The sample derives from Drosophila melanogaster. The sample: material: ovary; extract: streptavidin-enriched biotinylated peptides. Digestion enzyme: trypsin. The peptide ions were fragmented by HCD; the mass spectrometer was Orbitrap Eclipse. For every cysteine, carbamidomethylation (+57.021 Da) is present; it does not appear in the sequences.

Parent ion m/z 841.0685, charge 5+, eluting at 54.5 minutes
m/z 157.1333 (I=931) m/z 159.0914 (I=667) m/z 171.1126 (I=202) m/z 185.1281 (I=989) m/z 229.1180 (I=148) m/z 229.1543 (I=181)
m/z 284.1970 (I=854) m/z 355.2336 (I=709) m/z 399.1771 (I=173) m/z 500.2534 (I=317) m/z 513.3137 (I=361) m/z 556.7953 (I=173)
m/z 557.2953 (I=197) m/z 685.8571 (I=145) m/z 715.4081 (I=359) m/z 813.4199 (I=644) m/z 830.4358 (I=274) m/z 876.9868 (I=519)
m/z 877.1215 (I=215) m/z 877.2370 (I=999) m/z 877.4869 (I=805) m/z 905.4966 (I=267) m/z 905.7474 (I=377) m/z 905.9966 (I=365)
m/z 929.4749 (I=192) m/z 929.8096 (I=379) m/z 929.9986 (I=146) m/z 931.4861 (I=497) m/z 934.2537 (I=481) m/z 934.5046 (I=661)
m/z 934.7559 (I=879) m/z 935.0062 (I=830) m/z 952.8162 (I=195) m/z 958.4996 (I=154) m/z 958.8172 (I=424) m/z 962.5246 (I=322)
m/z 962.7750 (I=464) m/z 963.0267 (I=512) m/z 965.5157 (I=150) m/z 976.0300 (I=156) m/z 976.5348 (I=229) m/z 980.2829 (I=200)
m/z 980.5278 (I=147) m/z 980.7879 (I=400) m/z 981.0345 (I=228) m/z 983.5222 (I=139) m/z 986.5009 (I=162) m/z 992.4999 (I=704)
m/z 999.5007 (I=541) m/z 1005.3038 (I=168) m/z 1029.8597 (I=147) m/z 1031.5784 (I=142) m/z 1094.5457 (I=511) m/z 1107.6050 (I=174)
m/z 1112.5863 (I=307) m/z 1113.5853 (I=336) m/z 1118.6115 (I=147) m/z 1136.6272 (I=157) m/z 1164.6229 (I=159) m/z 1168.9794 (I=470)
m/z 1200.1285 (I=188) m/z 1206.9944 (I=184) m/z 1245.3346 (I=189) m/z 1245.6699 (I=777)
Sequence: AIVAIDNPSDIFVISSRPIGQRAVLKFAKYTDTTPIAGR (prob. 0.90)
Molecular formula: C190H310N52O55
Mass error: +0.0 ppm
Intensity explained: 31%
Measured neutral mass: 4200.306 Da
Residues whose order the peaks leave open: A1-I2, S9-I11, F12-K29, P35-R39
Peak assignments: [(157.1333, "a2"), (185.1281, "b2"), (284.1970, "b3"), (355.2336, "b4"), (513.3137, "y5"), (715.4081, "y7"), (830.4358, "y8"), (931.4861, "y9"), (1031.5784, "y28^3"), (1094.5457, "y10"), (1136.6272, "y31^3"), (1168.9794, "y32^3"), (1206.9944, "y33^3"), (1245.3346, "y34^3"), (1245.6699, "y34^3 M+1")]